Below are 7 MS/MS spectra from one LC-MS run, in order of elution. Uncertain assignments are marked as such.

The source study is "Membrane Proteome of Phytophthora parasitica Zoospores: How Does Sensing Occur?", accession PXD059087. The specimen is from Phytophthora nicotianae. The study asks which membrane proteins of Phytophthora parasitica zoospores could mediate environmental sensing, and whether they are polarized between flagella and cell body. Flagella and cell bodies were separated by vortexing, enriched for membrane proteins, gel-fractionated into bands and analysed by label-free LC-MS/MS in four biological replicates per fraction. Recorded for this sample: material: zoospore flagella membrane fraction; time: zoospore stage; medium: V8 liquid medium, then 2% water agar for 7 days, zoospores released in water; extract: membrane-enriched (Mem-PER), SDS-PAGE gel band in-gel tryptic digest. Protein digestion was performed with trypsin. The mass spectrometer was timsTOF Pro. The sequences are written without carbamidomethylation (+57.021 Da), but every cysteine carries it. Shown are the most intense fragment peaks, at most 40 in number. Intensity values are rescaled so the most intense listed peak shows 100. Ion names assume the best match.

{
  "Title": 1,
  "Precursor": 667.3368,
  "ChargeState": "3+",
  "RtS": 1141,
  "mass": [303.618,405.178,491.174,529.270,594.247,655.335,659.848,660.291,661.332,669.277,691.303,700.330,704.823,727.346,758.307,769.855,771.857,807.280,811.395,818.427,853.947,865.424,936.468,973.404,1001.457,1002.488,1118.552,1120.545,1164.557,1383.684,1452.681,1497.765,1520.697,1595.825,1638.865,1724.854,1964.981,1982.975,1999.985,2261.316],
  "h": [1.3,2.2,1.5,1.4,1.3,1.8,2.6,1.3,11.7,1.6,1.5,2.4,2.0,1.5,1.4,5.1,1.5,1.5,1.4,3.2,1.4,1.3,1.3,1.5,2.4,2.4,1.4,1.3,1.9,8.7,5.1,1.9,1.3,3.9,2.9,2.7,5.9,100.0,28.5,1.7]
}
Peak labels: y8 at 818.427; y10 +HY at 1118.552; y12 +HQ at 1383.684; y14 +VL at 1595.825; y15 +E at 1724.854; y16++ +F at 936.468; b3 +QFE at 405.178; b7-NH3 at 865.424; b8-NH3 at 1002.488; b9-H2O at 1164.557; b13-H2O++ at 769.855; p-H2O+++ at 661.332; p at 1999.985
Possible peptides:
#1 QFEVLHQHYTDASVPTK (90%)
Mods: none; Molecular formula: C90H134N24O28; Theoretical neutral mass: 1998.9799 Da; Neutral mass: 1998.989 Da; Order not shown by the fragments: V4-L5, H6-Q7, H8-Y9, T10-K17

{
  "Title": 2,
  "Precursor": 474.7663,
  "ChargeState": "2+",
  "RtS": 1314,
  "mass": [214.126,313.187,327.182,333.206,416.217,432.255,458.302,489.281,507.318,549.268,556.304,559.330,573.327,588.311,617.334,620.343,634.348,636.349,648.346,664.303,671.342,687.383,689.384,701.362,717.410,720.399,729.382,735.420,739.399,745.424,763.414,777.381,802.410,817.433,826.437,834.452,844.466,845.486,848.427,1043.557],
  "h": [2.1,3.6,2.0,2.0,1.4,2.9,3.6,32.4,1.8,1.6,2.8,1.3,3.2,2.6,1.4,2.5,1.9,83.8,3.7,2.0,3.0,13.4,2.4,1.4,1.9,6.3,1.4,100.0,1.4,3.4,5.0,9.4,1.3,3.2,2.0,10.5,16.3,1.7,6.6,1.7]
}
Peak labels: y4 at 432.255; y5 +G at 489.281; y6 +F at 636.349; y7 +V at 735.420; b3 +NVV at 313.187; b7 at 687.383; y7-H2O at 717.410
Possible peptides:
#1 NVVFGGISR (50%)
#2 NVVFGGLSR (50%)
Neutral mass: 947.518 Da

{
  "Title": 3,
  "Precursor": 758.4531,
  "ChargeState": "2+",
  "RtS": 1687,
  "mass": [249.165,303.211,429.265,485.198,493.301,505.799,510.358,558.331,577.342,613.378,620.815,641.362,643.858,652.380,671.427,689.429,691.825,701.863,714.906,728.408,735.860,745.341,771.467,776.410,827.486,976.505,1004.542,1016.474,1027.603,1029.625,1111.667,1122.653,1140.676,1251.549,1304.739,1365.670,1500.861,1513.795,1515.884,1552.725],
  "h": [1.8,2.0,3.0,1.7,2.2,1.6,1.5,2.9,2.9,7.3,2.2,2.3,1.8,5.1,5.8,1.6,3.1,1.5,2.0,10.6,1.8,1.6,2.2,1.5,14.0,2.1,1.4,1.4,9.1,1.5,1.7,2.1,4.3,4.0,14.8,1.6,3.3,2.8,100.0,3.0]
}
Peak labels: y6 at 613.378; y7 +D at 728.408; y8 +V at 827.486; y10 +SI at 1027.603; y11 +L at 1140.676; y12++ +Y at 652.380; b6 at 689.429; y10-NH3++ at 505.799; y11-H2O at 1122.653; y12-NH3++ at 643.858; b5-H2O at 558.331; b6-H2O at 671.427
Possible peptides:
#1 VIYLSIVDGKPVGR (90%)
Mods: none; Molecular formula: C70H118N18O19; Theoretical neutral mass: 1514.8821 Da; Neutral mass: 1514.892 Da; Order not shown by the fragments: V1-I2, S5-I6, G9-R14

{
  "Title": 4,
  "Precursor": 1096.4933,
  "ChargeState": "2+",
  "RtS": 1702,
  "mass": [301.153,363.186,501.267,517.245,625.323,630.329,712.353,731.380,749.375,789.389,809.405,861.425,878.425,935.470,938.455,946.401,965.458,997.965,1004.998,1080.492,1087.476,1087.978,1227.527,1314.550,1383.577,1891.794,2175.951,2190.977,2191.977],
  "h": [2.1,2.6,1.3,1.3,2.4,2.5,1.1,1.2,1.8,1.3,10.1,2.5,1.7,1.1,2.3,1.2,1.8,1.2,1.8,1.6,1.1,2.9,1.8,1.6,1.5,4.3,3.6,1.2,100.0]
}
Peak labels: y10 at 1227.527; y11 +S at 1314.550; b3 +SNV at 301.153; b5 +IS at 501.267; b7 +FT at 749.375; b8 +E at 878.425; b9 +S at 965.458; b6-H2O at 630.329; b7-H2O at 731.380; p-H2O++ at 1087.476; p-NH3++ at 1087.978; p at 2191.977
Possible peptides:
#1 SNVISFTESTCDPSYVETR (90%)
Mods: only the fixed ones; Molecular formula: C92H142N24O36S; Theoretical neutral mass: 2190.9739 Da; Neutral mass: 2190.972 Da; Order not shown by the fragments: S1-V3, I4-S5, F6-T7, T10-R19

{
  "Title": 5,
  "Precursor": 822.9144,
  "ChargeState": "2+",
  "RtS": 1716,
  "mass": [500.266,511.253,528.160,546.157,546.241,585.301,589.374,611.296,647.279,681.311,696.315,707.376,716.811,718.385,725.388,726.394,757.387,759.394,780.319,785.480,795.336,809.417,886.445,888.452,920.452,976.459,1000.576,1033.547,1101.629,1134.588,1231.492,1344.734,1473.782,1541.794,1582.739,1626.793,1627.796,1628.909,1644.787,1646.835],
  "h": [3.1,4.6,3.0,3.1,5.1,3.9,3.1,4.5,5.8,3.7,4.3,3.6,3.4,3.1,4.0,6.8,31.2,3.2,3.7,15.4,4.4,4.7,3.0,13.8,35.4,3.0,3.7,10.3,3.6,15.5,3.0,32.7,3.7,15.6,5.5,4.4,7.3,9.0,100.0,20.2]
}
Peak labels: y7 at 757.387; y8 +Y at 920.452; y9 +L at 1033.547; y10 +T at 1134.588; y12 +PI at 1344.734; b5 at 511.253; b7 +TL at 725.388; b8 +Y at 888.452; b7-H2O at 707.376
Possible peptides:
#1 GDQPITLYPDAEVAR (90%)
Mods: none; Molecular formula: C72H113N19O25; Theoretical neutral mass: 1643.8155 Da; Neutral mass: 1643.814 Da; Order not shown by the fragments: G1-Q3, P4-I5, P9-R15

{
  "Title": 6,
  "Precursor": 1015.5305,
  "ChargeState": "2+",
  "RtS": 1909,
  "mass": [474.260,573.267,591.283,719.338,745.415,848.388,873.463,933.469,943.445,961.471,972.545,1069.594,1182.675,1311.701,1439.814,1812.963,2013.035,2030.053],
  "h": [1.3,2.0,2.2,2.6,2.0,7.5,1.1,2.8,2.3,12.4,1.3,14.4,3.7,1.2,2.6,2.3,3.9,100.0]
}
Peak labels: y4 at 474.260; y7 +SAI at 745.415; y8 +Q at 873.463; y9 +V at 972.545; y10 +P at 1069.594; y11 +L at 1182.675; y12 +E at 1311.701; b6 at 591.283; b7 +Q at 719.338; b8 +E at 848.388; b9 +L at 961.471; y18-NH3++ at 933.469; b6-H2O at 573.267; b9-H2O at 943.445; p at 2030.053
Possible peptides:
#1 FAGDSIQELPVQSAITEPK (90%)
Mods: none; Molecular formula: C90H144N22O31; Theoretical neutral mass: 2029.0368 Da; Neutral mass: 2029.046 Da; Order not shown by the fragments: F1-I6, S13-I15, T16-K19

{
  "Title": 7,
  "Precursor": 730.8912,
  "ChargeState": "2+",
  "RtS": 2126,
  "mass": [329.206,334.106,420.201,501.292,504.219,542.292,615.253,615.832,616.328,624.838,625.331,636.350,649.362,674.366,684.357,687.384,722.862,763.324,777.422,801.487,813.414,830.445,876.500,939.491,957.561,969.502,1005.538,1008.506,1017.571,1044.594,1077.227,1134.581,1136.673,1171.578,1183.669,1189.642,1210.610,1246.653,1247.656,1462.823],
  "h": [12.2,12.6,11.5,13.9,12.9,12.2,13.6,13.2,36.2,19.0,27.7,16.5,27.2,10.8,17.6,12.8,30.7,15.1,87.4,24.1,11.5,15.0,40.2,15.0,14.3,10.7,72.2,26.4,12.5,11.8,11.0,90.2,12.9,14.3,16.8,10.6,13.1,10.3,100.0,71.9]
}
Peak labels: y5 at 649.362; y6 +Q at 777.422; y7 +V at 876.500; y8 +E at 1005.538; y9 +E at 1134.581; y10 +L at 1247.656; b6 at 684.357; y10-CH4SO at 1183.669; y10-NH3++ at 615.832; internal-EVQM[+15.9949] at 504.219
Possible peptides:
#1 NVLEEVQM[+15.9949]ELIK (99%)
Mods: oxidation on M8; Molecular formula: C63H109N15O22S; Theoretical neutral mass: 1459.7592 Da; Neutral mass: 1459.768 Da; Order not shown by the fragments: N1-V2, M8-K12